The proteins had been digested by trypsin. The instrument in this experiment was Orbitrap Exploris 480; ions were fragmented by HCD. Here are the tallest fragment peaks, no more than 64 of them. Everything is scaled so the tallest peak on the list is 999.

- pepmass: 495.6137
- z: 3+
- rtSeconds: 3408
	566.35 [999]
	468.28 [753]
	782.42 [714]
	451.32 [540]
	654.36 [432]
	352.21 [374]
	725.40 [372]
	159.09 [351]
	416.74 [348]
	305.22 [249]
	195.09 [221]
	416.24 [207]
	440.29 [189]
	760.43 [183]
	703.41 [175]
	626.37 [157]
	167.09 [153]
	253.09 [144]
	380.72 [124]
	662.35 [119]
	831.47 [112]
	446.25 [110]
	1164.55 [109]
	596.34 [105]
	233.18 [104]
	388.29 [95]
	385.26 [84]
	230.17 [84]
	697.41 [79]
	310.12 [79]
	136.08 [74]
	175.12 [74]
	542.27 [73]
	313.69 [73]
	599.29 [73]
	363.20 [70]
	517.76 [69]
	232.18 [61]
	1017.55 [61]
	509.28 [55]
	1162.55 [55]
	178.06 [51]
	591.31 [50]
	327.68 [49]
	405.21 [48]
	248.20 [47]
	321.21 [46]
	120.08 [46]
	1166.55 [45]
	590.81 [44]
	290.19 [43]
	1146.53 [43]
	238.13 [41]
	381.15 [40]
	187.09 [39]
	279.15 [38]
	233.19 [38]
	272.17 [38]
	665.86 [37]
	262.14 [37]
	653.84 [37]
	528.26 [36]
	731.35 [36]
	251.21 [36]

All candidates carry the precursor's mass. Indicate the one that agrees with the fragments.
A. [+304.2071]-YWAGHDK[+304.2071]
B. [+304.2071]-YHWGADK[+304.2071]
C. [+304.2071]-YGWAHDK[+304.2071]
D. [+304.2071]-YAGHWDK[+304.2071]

A fits best. The matched b and y ions number 15 for A, 6 for B, 9 for C and 7 for D.

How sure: very strong
Fragment annotation:
* 451.32 = y1
* 566.35 = y2
* 703.41 = y3
* 352.21 = y3++
* 760.43 = y4
* 380.72 = y4++
* 831.47 = y5
* 416.24 = y5++
* 1017.55 = y6
* 509.28 = y6++
* 468.28 = b1
* 654.36 = b2
* 725.40 = b3
* 782.42 = b4
* 517.76 = b6++
* 440.29 = a1
* 626.37 = a2
* 697.41 = a3
* 167.09 = GH-CO internal
* 195.09 = GH internal
* 253.09 = HD internal
* 310.12 = GHD internal
* 381.15 = AGHD internal
* 136.08 = imm Y
* 159.09 = imm W
* 305.22 = intact tag